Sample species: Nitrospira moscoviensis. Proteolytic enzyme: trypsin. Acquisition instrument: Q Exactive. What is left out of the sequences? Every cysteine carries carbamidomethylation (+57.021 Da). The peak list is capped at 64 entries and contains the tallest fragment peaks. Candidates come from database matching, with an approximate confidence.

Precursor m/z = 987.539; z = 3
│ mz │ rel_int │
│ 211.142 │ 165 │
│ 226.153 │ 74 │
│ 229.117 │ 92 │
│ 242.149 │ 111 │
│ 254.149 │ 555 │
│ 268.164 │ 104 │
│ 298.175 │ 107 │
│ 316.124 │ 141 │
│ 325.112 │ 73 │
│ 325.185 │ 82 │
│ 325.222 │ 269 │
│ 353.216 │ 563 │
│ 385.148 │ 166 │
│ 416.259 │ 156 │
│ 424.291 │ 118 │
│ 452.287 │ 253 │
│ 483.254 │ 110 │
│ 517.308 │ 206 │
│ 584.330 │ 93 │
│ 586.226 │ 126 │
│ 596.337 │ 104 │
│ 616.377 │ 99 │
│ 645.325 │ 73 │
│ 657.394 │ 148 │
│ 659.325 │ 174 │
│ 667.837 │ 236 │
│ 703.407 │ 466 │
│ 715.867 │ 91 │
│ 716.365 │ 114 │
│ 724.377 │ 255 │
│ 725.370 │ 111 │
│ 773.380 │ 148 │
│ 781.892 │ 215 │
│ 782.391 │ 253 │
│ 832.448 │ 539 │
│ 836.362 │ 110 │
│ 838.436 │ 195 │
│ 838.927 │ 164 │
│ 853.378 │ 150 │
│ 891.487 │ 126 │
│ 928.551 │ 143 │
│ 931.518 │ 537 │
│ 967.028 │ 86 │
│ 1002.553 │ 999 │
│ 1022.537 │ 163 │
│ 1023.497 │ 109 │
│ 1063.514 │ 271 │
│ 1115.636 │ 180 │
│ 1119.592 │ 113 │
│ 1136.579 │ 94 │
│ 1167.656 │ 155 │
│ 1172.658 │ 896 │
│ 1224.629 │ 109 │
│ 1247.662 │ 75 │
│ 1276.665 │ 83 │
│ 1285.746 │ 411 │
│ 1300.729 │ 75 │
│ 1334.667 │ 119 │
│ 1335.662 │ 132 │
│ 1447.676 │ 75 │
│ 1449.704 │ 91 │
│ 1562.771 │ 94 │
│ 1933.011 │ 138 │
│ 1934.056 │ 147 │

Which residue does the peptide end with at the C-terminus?
R, that is, arginine.

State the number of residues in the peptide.
The peptide is 28 residues long.

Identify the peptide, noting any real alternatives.
1. IDPLTLHLTDQSNNLLGIAVESVTGAIR [almost certain, 98%]

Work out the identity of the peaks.
- y10, 1002.553
- y12, 1172.658
- y8, 832.448
- y9, 931.518
- y7, 703.407
- y13, 1285.746
- b14^2 M+1, 782.391
- b14^2, 781.892
- y5, 517.308
- b15^2, 838.436
- y11, 1115.636
- PL internal, 211.142
- y4, 416.259
- b14-NH3^2, 773.380
- SNN internal, 316.124
- b13-NH3^2, 716.365
- b10, 1119.592
- GIA internal, 242.149
- a3, 298.175
- y6, 616.377
- b14, 1562.771
- b2, 229.117
- b13-H2O^2, 715.867
- b11, 1247.662

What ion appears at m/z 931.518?
For m/z 931.518, the assignment is y9: the last 9 residues (VESVTGAIR), charge 1+.